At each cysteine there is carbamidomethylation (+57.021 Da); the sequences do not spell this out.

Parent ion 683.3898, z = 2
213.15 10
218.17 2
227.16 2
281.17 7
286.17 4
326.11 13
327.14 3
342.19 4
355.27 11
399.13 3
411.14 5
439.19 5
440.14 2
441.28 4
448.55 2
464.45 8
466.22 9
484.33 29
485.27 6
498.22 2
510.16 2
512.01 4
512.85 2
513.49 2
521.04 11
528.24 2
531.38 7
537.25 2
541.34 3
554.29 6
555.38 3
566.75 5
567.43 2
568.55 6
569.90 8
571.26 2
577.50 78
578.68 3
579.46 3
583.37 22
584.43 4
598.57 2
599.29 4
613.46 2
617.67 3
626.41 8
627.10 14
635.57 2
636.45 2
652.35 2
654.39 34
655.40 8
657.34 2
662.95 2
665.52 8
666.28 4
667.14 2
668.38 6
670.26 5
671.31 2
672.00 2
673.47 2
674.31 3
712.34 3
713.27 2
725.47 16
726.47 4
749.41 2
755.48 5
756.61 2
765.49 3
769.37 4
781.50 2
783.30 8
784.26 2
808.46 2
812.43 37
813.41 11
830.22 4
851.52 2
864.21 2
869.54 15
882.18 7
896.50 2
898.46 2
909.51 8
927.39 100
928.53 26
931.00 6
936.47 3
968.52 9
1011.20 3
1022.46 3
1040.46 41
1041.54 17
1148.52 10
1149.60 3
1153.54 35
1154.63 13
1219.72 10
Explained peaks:
218.17,y2 +AK
355.27,y3 +H
484.33,y4 +E
583.37,y5 +V
654.39,y6 +A
725.47,y7 +A
812.43,y8 +S
927.39,y9 +D
464.45,y9^2+
1040.46,y10 +I
521.04,y10^2+
1153.54,y11 +L
577.50,y11^2+
627.10,y12^2+ +V
213.15,b2 +IV
326.11,b3 +L
439.19,b4 +I
554.29,b5 +D
712.34,b7 +SA
1148.52,b11
1219.72,b12 +A
466.22,y4-H2O
909.51,y9-H2O
1022.46,y10-H2O
765.49,b8-H2O
440.14,b4 13C
485.27,y4 13C
555.38,b5 13C
584.43,y5 13C
655.40,y6 13C
726.47,y7 13C
813.41,y8 13C
928.53,y9 13C
1041.54,y10 13C
1149.60,b11 13C
1154.63,y11 13C
Top hit: IVLIDSAAVEHAK, probability 99%
Elemental formula: C61H104N16O19; Calculated monoisotopic mass: 1364.7664 Da; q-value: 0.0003; Protein: phosphoribosylformylglycinamidine synthase (Os05g0104650, B9FM04); Location: 689-701; Residues the ladder does not order: none

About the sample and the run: Source organism: Oryza sativa. Sample conditions: material: undifferentiated cultured cells; extract: tryptic digest. The protein sample was treated with trypsin for digestion. MS/MS acquired on LTQ Orbitrap. MS2 resolution: low (0.5 m/z tolerance).